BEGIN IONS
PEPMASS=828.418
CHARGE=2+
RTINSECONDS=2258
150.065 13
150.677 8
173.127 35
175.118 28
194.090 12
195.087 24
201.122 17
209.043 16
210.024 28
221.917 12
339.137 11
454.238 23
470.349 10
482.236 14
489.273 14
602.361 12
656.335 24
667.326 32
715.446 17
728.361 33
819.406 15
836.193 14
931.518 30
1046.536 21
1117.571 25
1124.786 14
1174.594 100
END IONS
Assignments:
| m/z | ion |
|---|---|
| 173.127 | a2 |
| 175.118 | y1 |
| 195.087 | int(GH) |
| 201.122 | b2 |
| 339.137 | int(SGHG) |
| 454.238 | a5 |
| 482.236 | b5 |
| 489.273 | y5 |
| 602.361 | y6 |
| 656.335 | y13++ |
| 715.446 | y7 |
| 728.361 | y15++ |
| 819.406 | precursor-H2O++ |
| 931.518 | y9 |
| 1046.536 | y10 |
| 1117.571 | y11 |
| 1174.594 | y12 |
Best hit: TVSGHGADTDIITAAAR (confidence 99%)
Modifications: none; Elemental formula: C68H114N22O26; Calculated mass: 1654.8275 Da; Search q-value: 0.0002; Source protein: 2-isopropylmalate synthase (leuA, A0A0K2G8K3); Organism: Nitrospira moscoviensis; Neutral mass: 1654.821 Da

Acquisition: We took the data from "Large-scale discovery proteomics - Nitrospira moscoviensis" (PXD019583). Source species: Nitrospira moscoviensis. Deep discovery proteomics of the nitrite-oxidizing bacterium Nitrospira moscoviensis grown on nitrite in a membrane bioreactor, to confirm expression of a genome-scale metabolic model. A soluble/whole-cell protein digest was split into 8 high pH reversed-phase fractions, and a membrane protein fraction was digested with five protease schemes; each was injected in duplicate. Recorded for this sample: run type: fraction series; strain: M-1; genome: NZ_CP011801.1; material: cells; medium: NOB mineral salts medium with nitrite; setting: membrane bioreactor, steady state; extract: soluble protein fraction, high pH reversed-phase fractionated; fraction: high pH fraction 3. The protease used was trypsin. Acquisition was done on Q Exactive.